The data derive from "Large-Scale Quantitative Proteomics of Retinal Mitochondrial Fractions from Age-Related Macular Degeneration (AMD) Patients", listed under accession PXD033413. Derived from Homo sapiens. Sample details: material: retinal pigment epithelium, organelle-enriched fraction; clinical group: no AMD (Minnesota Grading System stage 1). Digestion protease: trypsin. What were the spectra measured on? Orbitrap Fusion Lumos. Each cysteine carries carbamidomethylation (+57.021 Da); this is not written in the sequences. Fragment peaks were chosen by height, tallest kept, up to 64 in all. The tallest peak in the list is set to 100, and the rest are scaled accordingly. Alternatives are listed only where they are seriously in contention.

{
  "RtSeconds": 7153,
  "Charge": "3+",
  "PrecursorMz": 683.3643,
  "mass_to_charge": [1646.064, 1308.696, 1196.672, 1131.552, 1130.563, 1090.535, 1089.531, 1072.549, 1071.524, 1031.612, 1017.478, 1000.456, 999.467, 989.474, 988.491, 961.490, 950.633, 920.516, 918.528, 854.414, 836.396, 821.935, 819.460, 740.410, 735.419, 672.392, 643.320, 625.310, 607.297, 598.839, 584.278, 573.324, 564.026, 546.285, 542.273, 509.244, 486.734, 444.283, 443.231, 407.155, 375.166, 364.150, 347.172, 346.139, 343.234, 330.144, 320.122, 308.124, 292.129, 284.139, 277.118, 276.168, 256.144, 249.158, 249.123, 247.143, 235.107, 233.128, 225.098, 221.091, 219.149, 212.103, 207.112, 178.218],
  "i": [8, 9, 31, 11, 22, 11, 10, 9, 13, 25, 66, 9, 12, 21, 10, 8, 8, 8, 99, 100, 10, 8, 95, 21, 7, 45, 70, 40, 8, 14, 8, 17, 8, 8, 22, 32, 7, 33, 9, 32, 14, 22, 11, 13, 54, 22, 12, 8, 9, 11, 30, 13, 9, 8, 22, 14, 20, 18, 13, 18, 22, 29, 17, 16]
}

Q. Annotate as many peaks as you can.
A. y3 at 343.234, y4 at 444.283, y5 at 573.324, y6 at 672.392, y7 at 819.460, y8 at 918.528, y9 at 1031.612, b2 at 225.098, b5 at 542.273, b6 at 643.320, b8 at 854.414, b9 at 1017.478, b9++ at 509.244, b10 at 1130.563, b6-H2O at 625.310, b9-H2O at 999.467, b9-NH3 at 1000.456, SF-CO internal at 207.112, PN internal at 212.103, VF-CO internal at 219.149, SF internal at 235.107, VF internal at 247.143, SFG internal at 292.129, PNY internal at 375.166

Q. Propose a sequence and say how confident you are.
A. HSFGLTPNYIVFVETPVK (99%)

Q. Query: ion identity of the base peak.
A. m/z 854.414 is labelled b8, which refers to the first 8 residues (HSFGLTPN), charge 1+.

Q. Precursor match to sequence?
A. The calculated m/z comes out at 683.3666, for an error of -3.3 ppm.

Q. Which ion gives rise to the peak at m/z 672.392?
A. The ion observed at m/z 672.392 is y6. It represents the last 6 residues (VETPVK), charge 1+.

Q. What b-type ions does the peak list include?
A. b2, b5, b6, b8, b9 and b10.